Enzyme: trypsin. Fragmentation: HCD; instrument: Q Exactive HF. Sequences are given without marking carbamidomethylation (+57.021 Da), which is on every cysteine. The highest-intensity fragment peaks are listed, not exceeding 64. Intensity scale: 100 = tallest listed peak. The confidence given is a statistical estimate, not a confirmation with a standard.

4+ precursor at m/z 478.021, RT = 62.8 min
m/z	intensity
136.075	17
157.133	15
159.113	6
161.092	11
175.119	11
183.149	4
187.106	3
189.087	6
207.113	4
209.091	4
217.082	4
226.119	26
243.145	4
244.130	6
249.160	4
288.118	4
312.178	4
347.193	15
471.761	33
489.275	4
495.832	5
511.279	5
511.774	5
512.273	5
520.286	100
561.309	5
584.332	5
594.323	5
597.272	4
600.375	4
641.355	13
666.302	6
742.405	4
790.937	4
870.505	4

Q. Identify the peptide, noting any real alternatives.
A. KVTDALNKPPTSRPAASR
Match probability: 99%
Lower-ranked matches: -

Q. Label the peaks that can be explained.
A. y10++ at 520.29, y9++ at 471.76, y10+++ at 347.19, y12++ at 641.36, y1 at 175.12, internal TS-CO at 161.09, internal TS at 189.09, y10-NH3++ M+1 at 512.27, y16+++ at 561.31, y10-NH3++ at 511.77, y17+++ at 594.32, y11++ at 584.33, y10-H2O++ at 511.28, y14+++ at 489.28, internal TDA at 288.12, internal TD at 217.08, internal NK at 243.15, b7 at 742.41, b8 at 870.51, y15++ at 790.94

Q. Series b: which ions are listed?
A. b7 and b8.

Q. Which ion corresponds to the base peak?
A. The ion observed at m/z 520.286 is y10++. It represents the last 10 residues (PPTSRPAASR), charge 2+.